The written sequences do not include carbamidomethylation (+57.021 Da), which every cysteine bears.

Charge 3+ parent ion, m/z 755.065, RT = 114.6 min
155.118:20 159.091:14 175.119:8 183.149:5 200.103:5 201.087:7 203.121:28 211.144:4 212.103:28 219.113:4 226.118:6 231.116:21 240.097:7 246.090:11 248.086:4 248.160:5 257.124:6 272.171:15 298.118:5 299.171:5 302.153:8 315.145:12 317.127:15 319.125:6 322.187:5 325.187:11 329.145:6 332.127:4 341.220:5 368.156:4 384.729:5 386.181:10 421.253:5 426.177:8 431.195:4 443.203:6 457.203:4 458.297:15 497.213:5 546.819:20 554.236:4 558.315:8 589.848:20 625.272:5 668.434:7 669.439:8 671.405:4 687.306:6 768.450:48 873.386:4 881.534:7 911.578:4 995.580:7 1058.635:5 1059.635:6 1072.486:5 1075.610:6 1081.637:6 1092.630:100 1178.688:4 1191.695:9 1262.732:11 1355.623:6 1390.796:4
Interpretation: VMAEQQWQAVPNLPLHVFR
How sure: confident, 99%
Modifications: none
Bond coverage: 15 of 18
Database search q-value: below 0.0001
Precursor neutral mass: 2262.173 Da
Matched peaks: 159.091 is imm W; 175.119 is y(1); 183.149 is LP-CO internal; 200.103 is QA internal; 201.087 is AE internal; 203.121 is a(2); 211.144 is LP internal; 212.103 is PN internal; 231.116 is b(2); 257.124 is QQ internal; 299.171 is QAV internal; 302.153 is b(3); 315.145 is QW internal; 322.187 is y(2); 325.187 is PNL internal; 329.145 is AEQ internal; 332.127 is MAE internal; 384.729 is y(6)++; 386.181 is WQA internal; 421.253 is y(3); 431.195 is b(4); 443.203 is QQW internal; 457.203 is AEQQ internal; 546.819 is y(9)++; 558.315 is y(4); 687.306 is b(6); 768.450 is y(6); 873.386 is b(7); 881.534 is y(7); 995.580 is y(8); 1072.486 is b(9); 1075.610 is y(9)-NH3; 1092.630 is y(9); 1191.695 is y(10); 1262.732 is y(11); 1390.796 is y(12)

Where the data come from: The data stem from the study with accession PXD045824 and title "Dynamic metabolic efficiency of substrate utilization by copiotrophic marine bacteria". Organisms in this study: Alteromonas macleodii and Ruegeria pomeroyi DSS-3. Conditions of this sample: strain: DSS-3; material: cells; medium: glucose + acetate. Cleavage enzyme: trypsin. The instrument was Orbitrap Fusion.